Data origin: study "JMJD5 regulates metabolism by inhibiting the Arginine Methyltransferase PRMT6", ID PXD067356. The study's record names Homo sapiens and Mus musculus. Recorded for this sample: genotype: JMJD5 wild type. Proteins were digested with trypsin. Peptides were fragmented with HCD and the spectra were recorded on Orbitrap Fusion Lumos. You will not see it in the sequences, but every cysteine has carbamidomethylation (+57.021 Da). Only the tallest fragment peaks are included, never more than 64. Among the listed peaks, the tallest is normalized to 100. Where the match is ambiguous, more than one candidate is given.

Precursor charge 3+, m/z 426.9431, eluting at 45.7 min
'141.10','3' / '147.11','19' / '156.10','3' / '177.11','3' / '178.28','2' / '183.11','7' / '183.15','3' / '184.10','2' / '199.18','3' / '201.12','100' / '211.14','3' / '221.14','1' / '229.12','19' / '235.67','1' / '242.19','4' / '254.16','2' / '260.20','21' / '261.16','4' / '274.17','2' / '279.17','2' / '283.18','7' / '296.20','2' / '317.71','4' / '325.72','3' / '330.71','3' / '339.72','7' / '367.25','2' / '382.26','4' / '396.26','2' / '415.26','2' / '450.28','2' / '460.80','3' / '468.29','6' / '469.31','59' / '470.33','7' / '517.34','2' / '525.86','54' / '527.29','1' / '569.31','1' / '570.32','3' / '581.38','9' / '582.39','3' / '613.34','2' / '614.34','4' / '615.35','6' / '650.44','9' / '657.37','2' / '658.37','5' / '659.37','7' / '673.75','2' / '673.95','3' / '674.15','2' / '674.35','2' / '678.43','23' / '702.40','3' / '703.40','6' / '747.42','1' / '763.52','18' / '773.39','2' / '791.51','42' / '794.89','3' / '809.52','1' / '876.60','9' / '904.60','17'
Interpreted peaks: 147.11 = y1 +K, 260.20 = y2 +L, 470.33 = y4 +PI, 235.67 = y4^2+, 469.31 = y8^2+, 525.86 = y9^2+ +L, 582.39 = y10^2+ +L, 229.12 = b2 +DL, 242.19 = y2-H2O, 460.80 = y8-NH3^2+, 517.34 = y9-NH3^2+, 201.12 = a2, 183.15 = internal LP-CO, 211.14 = internal LP, 254.16 = internal PR, 367.25 = internal LPR, 468.29 = internal PRLT, 678.43 = internal PRLTPI
Possible identities:
* DLLPRLTPILK: 99%
Precursor mass error: +0.3 ppm; Matched intensity: 59%; Bonds covered: 6 of 10; Residues the ladder does not order: P4-T7, P8-I9